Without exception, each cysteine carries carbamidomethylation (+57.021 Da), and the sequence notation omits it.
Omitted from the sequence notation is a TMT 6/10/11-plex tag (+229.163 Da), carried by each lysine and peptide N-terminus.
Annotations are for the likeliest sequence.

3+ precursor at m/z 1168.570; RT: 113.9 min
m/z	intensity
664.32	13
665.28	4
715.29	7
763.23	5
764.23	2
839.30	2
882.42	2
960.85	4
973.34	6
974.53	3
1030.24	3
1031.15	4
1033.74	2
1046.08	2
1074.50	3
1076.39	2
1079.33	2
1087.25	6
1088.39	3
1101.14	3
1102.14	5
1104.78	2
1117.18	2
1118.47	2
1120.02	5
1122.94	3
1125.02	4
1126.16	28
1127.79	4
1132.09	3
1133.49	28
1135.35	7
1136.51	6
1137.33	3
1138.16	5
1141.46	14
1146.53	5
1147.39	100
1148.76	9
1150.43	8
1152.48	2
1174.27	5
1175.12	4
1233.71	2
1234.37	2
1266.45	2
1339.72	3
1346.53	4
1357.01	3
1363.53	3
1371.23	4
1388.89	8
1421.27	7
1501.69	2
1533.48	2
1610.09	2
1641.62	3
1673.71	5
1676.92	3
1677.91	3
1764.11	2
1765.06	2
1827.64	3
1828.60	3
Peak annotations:
- 664.32: y3
- 665.28: y3+i
- 715.29: b4
- 763.23: y4
- 764.23: y4+i
- 882.42: b15²⁺
- 973.34: y6
- 974.53: y6+i
- 1074.50: b7
- 1079.33: b18²⁺
- 1126.16: y21-H2O²⁺
- 1135.35: y21²⁺
- 1234.37: b8
- 1346.53: y11
- 1827.64: y15
- 1828.60: y15+i
Proposed peptide: RITDVM(ox)ICAGASGVSSCM(ox)GDSGGPLVCQK, 90%
PTMs: oxidation on M6 and oxidation on M18 | Calculated mass: 3502.6752 Da | Matched intensity: 24% | Backbone bonds with an ion: 9 of 28

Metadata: The sample under study is from Homo sapiens. Experimental condition: run type: fraction series; material: hiPSC-derived pancreatic endocrine cells and adult pancreatic islets (mixed in TMT pool); extract: basic pH reversed-phase peptide fraction. The sample was digested using trypsin. Spectra were recorded on Orbitrap Fusion using CID fragmentation. Fragment m/z values are accurate only to about 0.5.